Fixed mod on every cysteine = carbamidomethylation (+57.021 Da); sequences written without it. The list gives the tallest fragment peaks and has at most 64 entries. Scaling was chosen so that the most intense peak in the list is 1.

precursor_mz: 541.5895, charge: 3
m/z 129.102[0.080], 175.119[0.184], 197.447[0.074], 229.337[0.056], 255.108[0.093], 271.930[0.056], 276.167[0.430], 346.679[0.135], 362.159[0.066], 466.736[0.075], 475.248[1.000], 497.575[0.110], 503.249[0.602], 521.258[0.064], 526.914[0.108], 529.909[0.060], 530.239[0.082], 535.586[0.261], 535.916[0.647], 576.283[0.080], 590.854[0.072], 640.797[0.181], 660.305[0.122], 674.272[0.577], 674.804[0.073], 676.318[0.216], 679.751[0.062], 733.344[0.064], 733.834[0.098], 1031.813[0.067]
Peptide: DRAESDKERMETR, probability 99%
PTMs: none | Formula: C62H107N23O26S | Precursor error: -0.7 ppm | Intensity explained: 77% | Bonds covered: 8 of 12 | Source protein: Protein PRRC2C-like (LOC113493000, A0A7E5VE28) | Location: 499-511 | Precursor neutral mass: 1621.747 Da
Assignments:
175.119  y1
255.108  b2-17
276.167  y2
346.679  y5^2
466.736  y7-17^2
475.248  y7^2
503.249  y12^3
535.586  prec-18^3
535.916  prec-17^3
576.283  y9^2
640.797  y10^2
674.272  b6
676.318  y11^2

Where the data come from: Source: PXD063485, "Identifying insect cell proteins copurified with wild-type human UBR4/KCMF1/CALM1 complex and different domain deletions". Species of origin: Trichoplusia ni. Experimental condition: strain: High Five cells; material: purified recombinant human UBR4/KCMF1/CALM1 complex with copurified insect proteins; extract: HisTrap affinity and size-exclusion purification. Protease used: Asp-N. MS instrument: Orbitrap Exploris 480 | fragmentation: HCD.